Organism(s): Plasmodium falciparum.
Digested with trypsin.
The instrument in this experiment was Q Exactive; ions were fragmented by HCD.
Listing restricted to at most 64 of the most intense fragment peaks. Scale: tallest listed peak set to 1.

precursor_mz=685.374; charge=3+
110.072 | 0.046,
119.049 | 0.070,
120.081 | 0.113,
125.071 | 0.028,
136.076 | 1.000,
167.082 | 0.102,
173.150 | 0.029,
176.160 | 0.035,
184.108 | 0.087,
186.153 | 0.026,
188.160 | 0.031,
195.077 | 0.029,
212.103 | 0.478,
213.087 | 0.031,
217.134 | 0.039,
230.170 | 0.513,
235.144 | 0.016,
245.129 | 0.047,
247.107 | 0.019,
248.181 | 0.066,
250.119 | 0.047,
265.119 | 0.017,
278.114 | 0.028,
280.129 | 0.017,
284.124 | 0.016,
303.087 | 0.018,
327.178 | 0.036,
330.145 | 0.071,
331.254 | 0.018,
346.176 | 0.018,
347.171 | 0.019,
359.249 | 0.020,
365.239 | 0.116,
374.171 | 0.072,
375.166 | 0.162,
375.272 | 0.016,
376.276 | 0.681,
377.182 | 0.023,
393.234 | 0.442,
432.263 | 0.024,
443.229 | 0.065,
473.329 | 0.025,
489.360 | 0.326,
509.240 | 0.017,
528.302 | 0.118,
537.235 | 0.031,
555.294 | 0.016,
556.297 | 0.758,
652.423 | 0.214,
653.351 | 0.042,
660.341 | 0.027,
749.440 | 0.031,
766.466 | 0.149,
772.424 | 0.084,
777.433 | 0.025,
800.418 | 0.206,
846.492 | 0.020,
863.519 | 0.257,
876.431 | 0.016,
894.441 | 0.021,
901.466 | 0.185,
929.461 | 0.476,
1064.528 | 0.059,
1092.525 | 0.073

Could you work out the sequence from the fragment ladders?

With m/z 685.374 and charge 3+, the precursor has a neutral mass of 2053.100 Da.

y ladder (C-terminus first), start = water + proton (19.018):
y1 376.276: +357.258 = K(+229.16)
y2 489.360: +113.084 = L/I
y3 652.423: +163.063 = Y
y4 766.466: +114.043 = N
y5 863.519: +97.053 = P
Subtracting the last y ion from MH+: 1190.59 = an unread stretch

b ladder (N-terminus first), start = proton (1.007):
b1 393.234: +392.227 = Y with the terminal +229.16
b2 556.297: +163.063 = Y
b3 653.351: +97.054 = P
b4 800.418: +147.067 = F
b5 929.461: +129.043 = E
b6 1092.525: +163.064 = Y

Between the cleavages of b 1092.525 and y 863.519, by the precursor mass: 99.07 = V

Peptide matched to the spectrum: (tmt)-YYPFEYVPNYIK(tmt), computed mass 2053.097 Da. The mass differences alone cannot distinguish L from I.

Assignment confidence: firm
Marked peaks: 120.081 (imm. F) | 136.076 (imm. Y) | 184.108 (int. PN-CO) | 212.103 (int. PN) | 217.134 (int. PF-CO) | 230.170 (cleaved tag) | 245.129 (int. PF) | 250.119 (int. NY-CO) | 278.114 (int. NY) | 359.249 (y1-NH3) | 365.239 (a1) | 374.171 (int. PFE) | 375.166 (int. PNY) | 376.276 (y1) | 393.234 (b1) | 432.263 (y5 2+) | 489.360 (y2) | 528.302 (a2) | 537.235 (int. YPFE) | 556.297 (b2) | 652.423 (y3) | 653.351 (b3) | 749.440 (y4-NH3) | 766.466 (y4) | 772.424 (a4) | 800.418 (b4) | 846.492 (y5-NH3) | 863.519 (y5) | 901.466 (a5) | 929.461 (b5) | 1064.528 (a6) | 1092.525 (b6)